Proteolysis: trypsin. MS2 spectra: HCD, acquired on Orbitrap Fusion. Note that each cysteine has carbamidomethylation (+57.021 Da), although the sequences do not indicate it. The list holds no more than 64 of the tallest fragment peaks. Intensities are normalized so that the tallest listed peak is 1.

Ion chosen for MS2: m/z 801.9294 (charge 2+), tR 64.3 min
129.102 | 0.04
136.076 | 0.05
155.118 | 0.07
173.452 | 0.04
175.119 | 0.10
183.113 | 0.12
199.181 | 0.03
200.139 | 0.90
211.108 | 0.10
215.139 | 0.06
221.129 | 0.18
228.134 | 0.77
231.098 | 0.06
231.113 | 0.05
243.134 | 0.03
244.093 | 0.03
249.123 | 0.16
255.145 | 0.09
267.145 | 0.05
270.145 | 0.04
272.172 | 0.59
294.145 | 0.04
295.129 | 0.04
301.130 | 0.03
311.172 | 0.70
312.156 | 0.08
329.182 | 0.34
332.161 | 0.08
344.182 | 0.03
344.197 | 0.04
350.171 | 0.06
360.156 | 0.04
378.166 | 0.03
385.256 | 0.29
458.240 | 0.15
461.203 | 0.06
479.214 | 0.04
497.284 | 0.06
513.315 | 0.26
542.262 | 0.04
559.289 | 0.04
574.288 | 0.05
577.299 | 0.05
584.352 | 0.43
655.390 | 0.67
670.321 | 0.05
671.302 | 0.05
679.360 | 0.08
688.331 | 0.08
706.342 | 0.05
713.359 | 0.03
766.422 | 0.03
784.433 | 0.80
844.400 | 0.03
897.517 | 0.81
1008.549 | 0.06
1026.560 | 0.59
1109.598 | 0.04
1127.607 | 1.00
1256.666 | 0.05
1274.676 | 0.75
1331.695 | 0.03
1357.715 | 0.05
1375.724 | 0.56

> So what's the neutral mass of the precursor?
Multiplying (m/z − 1.00728) by 2 gives a neutral mass of 1601.844 Da.

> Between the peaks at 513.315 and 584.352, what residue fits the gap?
The difference is 71.037, which corresponds to alanine (A), residue mass 71.037.

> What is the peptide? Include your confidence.
NLTFTELEAAQLPR (very strong, 99%)

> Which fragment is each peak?
1127.607 (y10) | 200.139 (a2) | 897.517 (y8) | 784.433 (y7) | 228.134 (b2) | 1274.676 (y11) | 311.172 (b3-18) | 655.390 (y6) | 272.172 (y2) | 1026.560 (y9) | 1375.724 (y12) | 584.352 (y5) | 329.182 (b3) | 385.256 (y3) | 513.315 (y4) | 221.129 (int(TF-28)) | 249.123 (int(TF)) | 458.240 (b4-18) | 211.108 (b2-17) | 175.119 (y1) | 255.145 (y2-17) | 312.156 (b3-17) | 332.161 (int(TFT-18)) | 688.331 (b6-18) | 679.360 (y12-18^2) | 1008.549 (y9-18) | 350.171 (int(TFT)) | 231.098 (int(TE)) | 215.139 (int(LT)) | 706.342 (b6) | 577.299 (b5) | 231.113 (int(TF-18)) | 1256.666 (y11-18) | 1357.715 (y12-18) | 559.289 (b5-18) | 479.214 (int(TFTE)) | 1109.598 (y10-18) | 360.156 (int(FTE-18)) | 344.182 (int(TEL)) | 378.166 (int(FTE)) | 766.422 (y7-18) | 1331.695 (b12) | 243.134 (int(EL))

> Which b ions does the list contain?
b2, b3, b5, b6 and b12.